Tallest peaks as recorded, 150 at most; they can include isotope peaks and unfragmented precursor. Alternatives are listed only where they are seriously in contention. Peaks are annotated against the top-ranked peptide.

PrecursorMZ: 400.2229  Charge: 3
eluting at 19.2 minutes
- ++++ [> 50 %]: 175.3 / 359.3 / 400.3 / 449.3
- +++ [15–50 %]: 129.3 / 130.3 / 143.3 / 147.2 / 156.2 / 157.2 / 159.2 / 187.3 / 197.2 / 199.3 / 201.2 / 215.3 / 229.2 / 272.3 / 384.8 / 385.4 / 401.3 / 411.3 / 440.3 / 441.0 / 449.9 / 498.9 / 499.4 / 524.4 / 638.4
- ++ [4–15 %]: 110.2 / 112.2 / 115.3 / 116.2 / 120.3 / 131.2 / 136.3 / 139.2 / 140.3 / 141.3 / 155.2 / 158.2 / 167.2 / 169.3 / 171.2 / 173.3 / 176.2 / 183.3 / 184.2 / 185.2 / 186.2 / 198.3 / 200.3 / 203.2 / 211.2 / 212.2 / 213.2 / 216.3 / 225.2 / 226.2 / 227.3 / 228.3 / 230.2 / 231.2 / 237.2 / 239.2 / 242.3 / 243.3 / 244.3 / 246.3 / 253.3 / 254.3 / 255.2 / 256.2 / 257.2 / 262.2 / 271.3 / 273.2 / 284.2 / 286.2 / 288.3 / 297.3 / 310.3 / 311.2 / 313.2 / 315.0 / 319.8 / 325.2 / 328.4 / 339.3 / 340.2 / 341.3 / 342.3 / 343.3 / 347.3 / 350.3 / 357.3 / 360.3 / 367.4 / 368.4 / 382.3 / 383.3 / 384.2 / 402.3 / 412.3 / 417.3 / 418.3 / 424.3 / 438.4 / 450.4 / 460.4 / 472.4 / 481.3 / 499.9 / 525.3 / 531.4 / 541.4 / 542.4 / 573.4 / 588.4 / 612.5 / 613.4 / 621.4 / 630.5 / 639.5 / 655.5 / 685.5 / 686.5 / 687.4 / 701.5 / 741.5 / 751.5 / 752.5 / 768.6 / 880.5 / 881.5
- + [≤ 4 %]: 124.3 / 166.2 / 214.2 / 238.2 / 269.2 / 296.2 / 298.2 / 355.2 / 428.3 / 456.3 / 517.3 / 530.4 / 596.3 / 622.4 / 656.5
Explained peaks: 175.3 = y1 +R; 272.3 = y2 +P; 428.3 = y3 +R; 541.4 = y4 +L; 655.5 = y5 +N; 328.4 = y5^2; 384.8 = y6^2 +L; 449.3 = y7^2 +E; 498.9 = y8^2 +V; 203.2 = b2 +DS; 656.5 = y5+i
Best hit: DSVELNLRPR
Match confidence: 99%
Mods: none
Formula: C50H87N17O17
Theoretical neutral mass: 1197.6466 Da
Precursor error: +0.2 ppm
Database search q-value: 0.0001
Species: Apis mellifera
Observed mass: 1197.647 Da
Residues whose order the peaks leave open: D1-S2

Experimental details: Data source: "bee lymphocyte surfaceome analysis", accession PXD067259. Species: Apis mellifera. Experimental condition: material: hemocytes; extract: cell-surface tryptic shaving peptides. Digest: trypsin. Spectra were recorded on Orbitrap Exploris 240 using HCD fragmentation. Low-resolution MS/MS; allow 0.5 m/z on fragment masses.